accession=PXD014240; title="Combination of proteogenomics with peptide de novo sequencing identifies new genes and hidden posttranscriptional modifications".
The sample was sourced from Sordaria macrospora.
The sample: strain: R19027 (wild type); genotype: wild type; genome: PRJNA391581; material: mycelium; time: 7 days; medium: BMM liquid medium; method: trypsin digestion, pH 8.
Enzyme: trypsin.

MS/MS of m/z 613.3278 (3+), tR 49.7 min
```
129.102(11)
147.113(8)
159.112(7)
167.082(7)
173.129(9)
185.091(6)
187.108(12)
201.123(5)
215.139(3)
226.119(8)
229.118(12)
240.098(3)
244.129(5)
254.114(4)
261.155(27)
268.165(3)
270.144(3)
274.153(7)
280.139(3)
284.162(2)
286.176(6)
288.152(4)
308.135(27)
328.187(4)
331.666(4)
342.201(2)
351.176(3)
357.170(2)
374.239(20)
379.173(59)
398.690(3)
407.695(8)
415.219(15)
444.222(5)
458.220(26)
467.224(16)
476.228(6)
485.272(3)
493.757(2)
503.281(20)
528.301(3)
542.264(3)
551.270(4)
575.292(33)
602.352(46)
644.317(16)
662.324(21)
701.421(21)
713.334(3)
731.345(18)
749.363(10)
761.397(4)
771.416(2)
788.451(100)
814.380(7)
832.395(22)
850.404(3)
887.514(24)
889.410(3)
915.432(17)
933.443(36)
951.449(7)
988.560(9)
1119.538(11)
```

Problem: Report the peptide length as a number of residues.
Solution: Residue count: 18.

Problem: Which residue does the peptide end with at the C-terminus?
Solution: Lysine, written K.

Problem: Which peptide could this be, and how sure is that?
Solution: [Acetyl]-GAHAPVSSTTVSVVEINK
How sure: 0.99

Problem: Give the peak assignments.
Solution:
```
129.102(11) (y1-H2O)
147.113(8) (y1)
159.112(7) (VS-CO internal)
167.082(7) (unassigned)
173.129(9) (TV-CO internal)
185.091(6) (unassigned)
187.108(12) (VS internal)
201.123(5) (TV internal)
215.139(3) (unassigned)
226.119(8) (unassigned)
229.118(12) (VE internal)
240.098(3) (unassigned)
244.129(5) (y2-NH3)
254.114(4) (unassigned)
261.155(27) (y2)
268.165(3) (APV internal)
270.144(3) (unassigned)
274.153(7) (unassigned)
280.139(3) (a3)
284.162(2) (PVS internal)
286.176(6) (VSV internal)
288.152(4) (b6++)
308.135(27) (b3)
328.187(4) (VVE internal)
331.666(4) (b7++)
342.201(2) (VEI internal)
351.176(3) (a4)
357.170(2) (unassigned)
374.239(20) (y3)
379.173(59) (b4)
398.690(3) (unassigned)
407.695(8) (unassigned)
415.219(15) (SVVE internal)
444.222(5) (unassigned)
458.220(26) (unassigned)
467.224(16) (b10-H2O++)
476.228(6) (b5)
485.272(3) (y4-H2O)
493.757(2) (unassigned)
503.281(20) (y4)
528.301(3) (unassigned)
542.264(3) (unassigned)
551.270(4) (unassigned)
575.292(33) (b6)
602.352(46) (y5)
644.317(16) (b7-H2O)
662.324(21) (b7)
701.421(21) (y6)
713.334(3) (unassigned)
731.345(18) (b8-H2O)
749.363(10) (b8)
761.397(4) (unassigned)
771.416(2) (y7-NH3)
788.451(100) (y7)
814.380(7) (unassigned)
832.395(22) (b9-H2O)
850.404(3) (b9)
887.514(24) (y8)
889.410(3) (unassigned)
915.432(17) (unassigned)
933.443(36) (b10-H2O)
951.449(7) (b10)
988.560(9) (y9)
1119.538(11) (b12-H2O)
```

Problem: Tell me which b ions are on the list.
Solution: b3, b4, b5, b6, b7, b8, b9 and b10.

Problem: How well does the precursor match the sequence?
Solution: The theoretical value, m/z 613.3267, yields a relative error of +1.9 ppm.

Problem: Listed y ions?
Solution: y1, y2, y3, y4, y5, y6, y7, y8 and y9.